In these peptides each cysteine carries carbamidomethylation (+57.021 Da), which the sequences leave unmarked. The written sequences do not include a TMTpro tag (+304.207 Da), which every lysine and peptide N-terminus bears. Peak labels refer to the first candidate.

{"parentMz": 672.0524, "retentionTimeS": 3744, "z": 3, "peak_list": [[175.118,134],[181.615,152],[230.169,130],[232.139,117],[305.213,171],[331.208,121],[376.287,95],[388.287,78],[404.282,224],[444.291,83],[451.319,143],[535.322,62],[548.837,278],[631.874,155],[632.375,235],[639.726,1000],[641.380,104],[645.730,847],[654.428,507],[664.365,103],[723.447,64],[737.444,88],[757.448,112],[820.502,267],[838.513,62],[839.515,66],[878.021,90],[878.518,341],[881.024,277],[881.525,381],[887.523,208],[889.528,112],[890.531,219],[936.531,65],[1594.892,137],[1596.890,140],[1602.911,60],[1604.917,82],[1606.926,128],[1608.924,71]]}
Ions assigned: 175.118 (y1) | 232.139 (y2) | 331.208 (y3) | 444.291 (y4) | 654.428 (y6) | 404.282 (b1) | 535.322 (b2) | 664.365 (b3) | 548.837 (b4(2+)) | 723.447 (y7-98) | 820.502 (y8-98) | 631.874 (b6-98(2+)) | 376.287 (a1) | 305.213 (whole tag) | 632.375 (b6-98(2+) 13C)
Ranking:
* VMEKPS[+79.9663]PLLVGR, almost certain, 99%
Modified residues: phosphorylation on S6
Formula: C75[13C]14H155N18[15N]4O25PS
Bonds covered: 9 of 11
Observed mass: 2013.135 Da
Stretches of unproven order: P5-S6, P7-L8

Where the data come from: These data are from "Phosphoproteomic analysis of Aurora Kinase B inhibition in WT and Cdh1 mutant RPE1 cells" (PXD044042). The sample derives from Homo sapiens. Recorded for this sample: strain: RPE1; material: cells; tmt mix: wild type and Cdh1 mutant, barasertib and untreated. The proteins underwent trypsin digestion. Instrument used: Orbitrap Eclipse. Fragmentation used: HCD.